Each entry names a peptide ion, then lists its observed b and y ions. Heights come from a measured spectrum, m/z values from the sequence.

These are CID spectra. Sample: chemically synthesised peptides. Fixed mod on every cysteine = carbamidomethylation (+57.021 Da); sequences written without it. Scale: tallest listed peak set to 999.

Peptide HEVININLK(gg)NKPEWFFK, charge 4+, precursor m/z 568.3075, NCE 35
183.592 10 b3^2
240.134 40 b4^2
267.109 70 b2
294.181 30 y2
297.156 40 b5^2
314.168 20 y4^2
353.698 40 b6^2
366.177 130 b3
392.556 10 b9^3
410.719 30 b7^2
427.216 130 y6^2
430.570 40 b10^3
441.250 40 y3
446.572 110 y9^3
467.261 80 b8^2
473.269 20 b11^3
479.261 200 b4
484.266 210 y10^3
491.263 50 y7^2
505.619 70 b12^3
522.281 280 y11^3
548.285 589 y8^2
559.975 659 y12^3
588.330 20 b9^2
593.304 609 b5
597.990 50 y13^3
610.660 60 b14^3
627.329 60 y4
635.684 40 y14^3
645.352 70 b10^2
659.683 70 b15^3
668.707 60 y15^3
669.354 500 y9^2
706.388 240 b6
708.706 210 b16^3
709.399 110 b11^2
711.721 50 y16^3
725.896 599 y10^2
756.372 30 y5
757.926 40 b12^2
782.917 999 y11^2
820.431 90 b7
822.447 30 b13^2
839.459 180 y12^2
853.424 130 y6
896.481 30 y13^2
933.515 40 b8
953.023 20 y14^2
989.021 20 b15^2

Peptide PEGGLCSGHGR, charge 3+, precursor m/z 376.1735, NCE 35
185.103 40 y3^2
213.614 30 y4^2
227.103 120 b2
232.140 70 y2
257.130 50 y5^2
284.124 20 b3
337.145 130 y6^2
341.146 30 b4
369.199 60 y3
393.687 40 y7^2
422.198 50 y8^2
426.221 130 y4
448.190 20 b9^2
450.709 999 y9^2
454.230 80 b5
513.253 200 y5
515.230 240 y10^2
614.260 20 b6
673.283 50 y6

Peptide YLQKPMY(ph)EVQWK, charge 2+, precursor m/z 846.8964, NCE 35
277.155 50 b2
333.192 100 y2
405.213 130 b3
461.251 30 y3
533.308 40 b4
560.319 60 y4
567.240 10 b8^2
580.746 100 y8^2
616.775 10 b9^2
644.793 60 y9^2
689.362 30 y5
761.401 20 b6
765.365 50 y11^2
773.844 20 b11^2
932.391 40 y6
1004.431 20 b7
1063.432 40 y7
1133.474 50 b8
1160.485 999 y8
1232.542 60 b9
1288.580 100 y9
1360.601 110 b10
1546.680 20 b11

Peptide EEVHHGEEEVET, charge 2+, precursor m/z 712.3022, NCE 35
249.108 20 y2
465.196 20 y8^2
538.718 120 b9^2
583.260 20 y10^2
588.252 260 b10^2
606.262 20 y5
632.279 10 b5
652.773 999 b11^2
818.343 30 b7
929.385 20 y8
947.385 30 b8
1076.428 70 b9
1175.496 170 b10

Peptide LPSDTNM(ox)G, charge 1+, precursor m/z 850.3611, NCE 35
298.176 20 b3
337.118 130 y3
413.203 300 b4
438.165 170 y4
514.251 420 b5
553.192 150 y5
628.294 719 b6
640.224 200 y6
737.277 999 y7
775.329 619 b7

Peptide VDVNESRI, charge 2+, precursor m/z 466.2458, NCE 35
215.103 465 b2
288.203 116 y2
314.171 256 b3
359.198 476 y6^2
375.235 581 y3
400.698 511 b7^2
416.712 81 y7^2
428.214 186 b4
504.278 418 y4
557.257 174 b5
618.321 999 y5
644.289 23 b6
717.389 941 y6
800.390 232 b7
832.416 151 y7